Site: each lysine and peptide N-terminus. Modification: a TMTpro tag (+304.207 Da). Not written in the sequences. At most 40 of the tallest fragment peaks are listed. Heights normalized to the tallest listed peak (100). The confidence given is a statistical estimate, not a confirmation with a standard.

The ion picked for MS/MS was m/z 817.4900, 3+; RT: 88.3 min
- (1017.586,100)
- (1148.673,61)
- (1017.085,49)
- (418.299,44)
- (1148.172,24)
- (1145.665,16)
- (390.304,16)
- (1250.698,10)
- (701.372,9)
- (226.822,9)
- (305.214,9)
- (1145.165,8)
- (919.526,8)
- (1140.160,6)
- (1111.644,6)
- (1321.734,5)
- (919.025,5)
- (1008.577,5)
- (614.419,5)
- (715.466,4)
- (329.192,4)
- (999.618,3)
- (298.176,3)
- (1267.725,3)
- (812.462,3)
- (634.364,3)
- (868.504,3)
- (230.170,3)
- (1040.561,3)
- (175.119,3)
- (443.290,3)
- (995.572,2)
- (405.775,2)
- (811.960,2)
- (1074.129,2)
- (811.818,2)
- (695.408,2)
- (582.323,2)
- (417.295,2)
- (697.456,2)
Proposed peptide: IPVTLGNIAPLSLRPFQPGR, probable
Formula: C107[13C]7H189N29[15N]2O28
Precursor error: -0.5 ppm
Share of listed intensity explained: 68%
Cleavages seen: 9 of 19
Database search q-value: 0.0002
Precursor neutral mass: 2449.448 Da
Residues the ladder does not order: P2-V3, G6-N7, I8-A9, P10-R14, P15-Q17, P18-G19
Peaks accounted for: y19(2+) isotope 1017.586, y19(2+) 1017.085, b1 418.299, a1 390.304, y11-NH3 1250.698, y6 701.372, cleaved tag 305.214, y17(2+) isotope 919.526, y12-NH3 1321.734, y17(2+) 919.025, y19-NH3(2+) 1008.577, b3 614.419, b4 715.466, y3 329.192, b7 999.618, int(PVT) 298.176, y11 1267.725, y15(2+) isotope 812.462, y11(2+) 634.364, y16(2+) 868.504, y9-NH3 1040.561, y1 175.119, y15(2+) 811.960, precursor-NH3(3+) 811.818, int(PVTLGN) 582.323, b4-H2O 697.456

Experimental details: Cleaved with trypsin. Instrument | Orbitrap Fusion Lumos.